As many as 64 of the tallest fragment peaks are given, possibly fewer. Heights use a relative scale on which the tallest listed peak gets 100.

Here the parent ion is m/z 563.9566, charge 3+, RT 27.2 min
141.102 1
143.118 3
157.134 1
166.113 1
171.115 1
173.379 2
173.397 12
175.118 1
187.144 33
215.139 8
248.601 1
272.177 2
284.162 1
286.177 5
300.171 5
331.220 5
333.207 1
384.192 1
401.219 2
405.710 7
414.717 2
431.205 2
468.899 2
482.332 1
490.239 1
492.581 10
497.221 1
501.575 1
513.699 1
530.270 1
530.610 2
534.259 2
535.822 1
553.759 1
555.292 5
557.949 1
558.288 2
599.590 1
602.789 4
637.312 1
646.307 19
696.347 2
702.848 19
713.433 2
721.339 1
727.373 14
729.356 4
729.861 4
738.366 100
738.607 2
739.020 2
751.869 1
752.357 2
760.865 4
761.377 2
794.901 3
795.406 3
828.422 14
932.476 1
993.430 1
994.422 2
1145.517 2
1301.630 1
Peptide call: TIAISHVEYETDRR (99%)
PTMs: none | Chemical formula: C72H116N22O25 | Error: -0.1 ppm | Explained intensity: 66% | Protein match: Elongation factor Tu (tuf, A0A0D8FWX0) | Residues: 63-76 | Precursor neutral mass: 1688.848 Da | Cleavage: one end was not made by the enzyme | Residues whose order the peaks leave open: V7-D12
Ion assignments: 175.118: y1 +R | 331.220: y2 +R | 166.113: y2^2+ | 534.259: y8^2+ | 602.789: y9^2+ +H | 646.307: y10^2+ +S | 702.848: y11^2+ +I | 468.899: y11^3+ | 738.366: y12^2+ +A | 492.581: y12^3+ | 794.901: y13^2+ +I | 215.139: b2 +TI | 286.177: b3 +A | 530.270: y4-17 | 729.356: y12-18^2+ | 729.861: y12-17^2+ | 187.144: a2 | 557.949: precursor-18^3+ | 558.288: precursor-17^3+ | 795.406: y13^2+ isotope

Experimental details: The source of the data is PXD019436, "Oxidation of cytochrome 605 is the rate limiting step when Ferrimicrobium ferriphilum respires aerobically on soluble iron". The sample originates from Ferrimicrobium acidiphilum DSM 19497. The sample: run type: fraction series; strain: DSM 19497; material: cells; fraction: basic reverse phase fraction 09. The proteins had been digested by trypsin. Fragmentation: HCD; instrument: Orbitrap Fusion.